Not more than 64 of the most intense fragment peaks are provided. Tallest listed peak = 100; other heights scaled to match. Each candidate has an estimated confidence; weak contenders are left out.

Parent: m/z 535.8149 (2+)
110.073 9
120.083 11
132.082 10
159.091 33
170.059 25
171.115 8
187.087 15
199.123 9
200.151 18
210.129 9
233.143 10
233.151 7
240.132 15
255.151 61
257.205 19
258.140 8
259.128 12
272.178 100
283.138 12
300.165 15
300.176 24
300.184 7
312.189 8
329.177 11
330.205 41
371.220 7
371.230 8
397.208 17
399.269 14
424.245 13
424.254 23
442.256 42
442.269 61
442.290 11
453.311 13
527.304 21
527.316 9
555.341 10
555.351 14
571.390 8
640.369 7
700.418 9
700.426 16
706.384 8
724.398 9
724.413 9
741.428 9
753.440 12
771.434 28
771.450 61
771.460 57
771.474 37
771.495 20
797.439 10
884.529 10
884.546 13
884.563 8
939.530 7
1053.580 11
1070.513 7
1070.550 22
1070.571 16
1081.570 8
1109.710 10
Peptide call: WLAEKLPTL
Match confidence: 0.99
Calculated mass: 1069.6172 Da; Precursor error: -1.8 ppm; Explained intensity: 38%; Bonds covered: 7 of 8; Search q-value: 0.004; Observed mass: 1069.615 Da
Marked peaks: 159.091 imm. W | 233.151 y2 | 272.178 a2 | 300.176 b2 | 312.189 y3-H2O | 330.205 y3 | 371.220 b6++ | 371.230 internal EKL | 442.269 internal LAEK | 527.304 p-NH3++ | 571.390 y5 | 700.426 y6 | 724.398 b6-NH3 | 741.428 b6 | 753.440 y7-H2O | 771.460 y7 | 884.546 y8 | 939.530 b8

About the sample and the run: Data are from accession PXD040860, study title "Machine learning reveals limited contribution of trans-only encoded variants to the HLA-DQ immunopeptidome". This sample is of Homo sapiens origin. No protease was used to prepare these peptides. Measured on TripleTOF 5600.